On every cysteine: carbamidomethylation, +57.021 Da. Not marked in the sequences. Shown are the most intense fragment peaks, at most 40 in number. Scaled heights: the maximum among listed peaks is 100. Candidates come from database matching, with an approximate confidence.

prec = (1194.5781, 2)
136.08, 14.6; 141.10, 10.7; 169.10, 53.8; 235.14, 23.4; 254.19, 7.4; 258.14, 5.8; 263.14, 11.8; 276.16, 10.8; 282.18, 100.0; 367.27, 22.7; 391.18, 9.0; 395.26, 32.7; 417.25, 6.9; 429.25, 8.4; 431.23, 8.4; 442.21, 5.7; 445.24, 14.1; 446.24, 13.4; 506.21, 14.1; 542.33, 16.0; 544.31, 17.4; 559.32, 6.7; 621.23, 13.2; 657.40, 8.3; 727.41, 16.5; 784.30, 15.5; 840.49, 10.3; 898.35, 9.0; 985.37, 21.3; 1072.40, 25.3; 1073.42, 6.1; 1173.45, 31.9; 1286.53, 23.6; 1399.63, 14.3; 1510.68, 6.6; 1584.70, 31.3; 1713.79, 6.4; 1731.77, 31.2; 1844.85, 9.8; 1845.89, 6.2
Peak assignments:
* 276.16 = y2 +EK
* 391.18 = y3 +D
* 506.21 = y4 +D
* 621.23 = y5 +D
* 784.30 = y6 +Y
* 898.35 = y7 +N
* 985.37 = y8 +S
* 1072.40 = y9 +S
* 1173.45 = y10 +T
* 1286.53 = y11 +L
* 1399.63 = y12 +L
* 1584.70 = y14 +GQ
* 1731.77 = y15 +F
* 1844.85 = y16 +I
* 263.14 = b2 +YV
* 431.23 = b4 +PA
* 544.31 = b5 +L
* 657.40 = b6 +I
* 258.14 = y2-18
* 235.14 = a2
* 141.10 = internal PA-28
* 169.10 = internal PA
* 282.18 = internal PAL
* 395.26 = internal PALI
* 446.24 = internal IFGQ
* 542.33 = internal PALIF
* 136.08 = immonium Y
Shortlist: {"YVPALIFGQLLTSSNYDDDEK": "90%"}
PTMs: none
Calculated mass: 2387.1533 Da
Share of listed intensity explained: 82%

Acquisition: The sample under study is from Homo sapiens. Sample conditions: clinical group: histologically normal; time: adult; material: monocytes; extract: basic reversed-phase peptide fractionation; method: basic reversed-phase fractionation, LTQ Orbitrap Elite; fraction: 06. The spectra were recorded with HCD fragmentation.